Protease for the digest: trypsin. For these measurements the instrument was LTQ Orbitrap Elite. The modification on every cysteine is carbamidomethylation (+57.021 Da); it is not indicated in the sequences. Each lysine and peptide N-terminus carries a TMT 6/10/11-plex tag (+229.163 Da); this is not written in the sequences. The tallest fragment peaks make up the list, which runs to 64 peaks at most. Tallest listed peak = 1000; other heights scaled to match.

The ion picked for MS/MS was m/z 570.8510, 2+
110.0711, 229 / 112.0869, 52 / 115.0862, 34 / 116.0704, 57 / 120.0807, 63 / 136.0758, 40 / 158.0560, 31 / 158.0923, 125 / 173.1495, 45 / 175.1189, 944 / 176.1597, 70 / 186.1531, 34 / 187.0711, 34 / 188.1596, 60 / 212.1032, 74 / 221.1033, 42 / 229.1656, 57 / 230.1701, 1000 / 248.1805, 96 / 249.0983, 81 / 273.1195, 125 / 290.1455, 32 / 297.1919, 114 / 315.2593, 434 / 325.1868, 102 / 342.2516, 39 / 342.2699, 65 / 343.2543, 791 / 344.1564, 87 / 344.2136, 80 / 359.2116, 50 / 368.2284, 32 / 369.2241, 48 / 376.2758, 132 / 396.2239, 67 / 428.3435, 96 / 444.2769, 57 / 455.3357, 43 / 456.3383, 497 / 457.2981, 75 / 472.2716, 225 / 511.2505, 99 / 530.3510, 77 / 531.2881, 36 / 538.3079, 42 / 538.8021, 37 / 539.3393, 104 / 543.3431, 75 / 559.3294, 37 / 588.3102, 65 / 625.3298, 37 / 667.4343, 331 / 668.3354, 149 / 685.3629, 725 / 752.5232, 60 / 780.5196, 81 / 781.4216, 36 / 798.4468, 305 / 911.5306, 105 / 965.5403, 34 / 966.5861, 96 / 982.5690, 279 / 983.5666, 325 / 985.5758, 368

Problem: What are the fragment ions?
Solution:
112.0869 → R-17 immonium
158.0923 → y(1)-17
175.1189 → y(1)
187.0711 → internal AD
212.1032 → internal PGG
230.1701 → whole tag
273.1195 → y(2)-17
290.1455 → y(2)
315.2593 → a(1)
325.1868 → internal IPGG
343.2543 → b(1)
344.1564 → y(3)-17
396.2239 → internal PGGIA
428.3435 → a(2)
456.3383 → b(2)
511.2505 → internal PGGIAD
531.2881 → y(5)
588.3102 → y(6)
667.4343 → b(5)
668.3354 → y(7)-17
685.3629 → y(7)
752.5232 → a(6)
780.5196 → b(6)
781.4216 → y(8)-17
798.4468 → y(8)
966.5861 → b(8)

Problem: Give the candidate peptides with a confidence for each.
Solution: IIPGGIADR - confident, 99%